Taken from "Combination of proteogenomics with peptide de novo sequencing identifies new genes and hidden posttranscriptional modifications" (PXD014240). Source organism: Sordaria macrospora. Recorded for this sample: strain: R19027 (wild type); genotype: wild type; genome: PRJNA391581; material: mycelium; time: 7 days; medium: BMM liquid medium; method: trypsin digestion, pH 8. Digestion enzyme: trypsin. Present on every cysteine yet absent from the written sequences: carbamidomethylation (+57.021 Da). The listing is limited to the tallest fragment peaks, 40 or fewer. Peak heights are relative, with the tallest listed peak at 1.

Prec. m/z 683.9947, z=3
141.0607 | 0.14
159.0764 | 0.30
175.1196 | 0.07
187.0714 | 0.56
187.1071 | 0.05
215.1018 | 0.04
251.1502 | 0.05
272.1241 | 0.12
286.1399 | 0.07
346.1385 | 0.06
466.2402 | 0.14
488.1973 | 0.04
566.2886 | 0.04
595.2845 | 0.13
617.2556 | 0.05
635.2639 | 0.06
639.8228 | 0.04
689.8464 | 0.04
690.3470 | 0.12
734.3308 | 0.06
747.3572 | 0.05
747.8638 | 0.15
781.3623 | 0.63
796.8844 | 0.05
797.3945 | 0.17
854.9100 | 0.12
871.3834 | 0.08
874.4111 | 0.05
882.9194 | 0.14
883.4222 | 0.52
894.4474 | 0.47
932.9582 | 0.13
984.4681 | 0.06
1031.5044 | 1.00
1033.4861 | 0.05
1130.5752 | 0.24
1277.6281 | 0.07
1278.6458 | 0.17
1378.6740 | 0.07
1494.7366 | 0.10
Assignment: GEVGDVDTFVHIWEYQR
Est. probability: 99%
Modifications: none | Molecular formula: C93H132N24O29 | Monoisotopic mass: 2048.9592 Da | Error: +1.5 ppm | Share of listed intensity explained: 67% | From protein: NIPSNAP domain-containing protein (SMACR_09107, A0A8S8ZKG7) | Location: 164-180 | Species: Sordaria macrospora | Neutral mass: 2048.962 Da | Stretches of unproven order: G1-E2, G4-D5
Assigned peaks: 175.1196 [y1], 466.2402 [y3], 595.2845 [y4], 781.3623 [y5], 894.4474 [y6], 1031.5044 [y7], 1130.5752 [y8], 1277.6281 [y9], 1378.6740 [y10], 689.8464 [y10²⁺], 747.3572 [y11²⁺], 796.8844 [y12²⁺], 882.9194 [y14²⁺], 187.0714 [b2], 286.1399 [b3], 874.4111 [b15²⁺], 159.0764 [a2], 187.1071 [int DV-CO], 215.1018 [int DV], 251.1502 [int HI], 272.1241 [int VGD]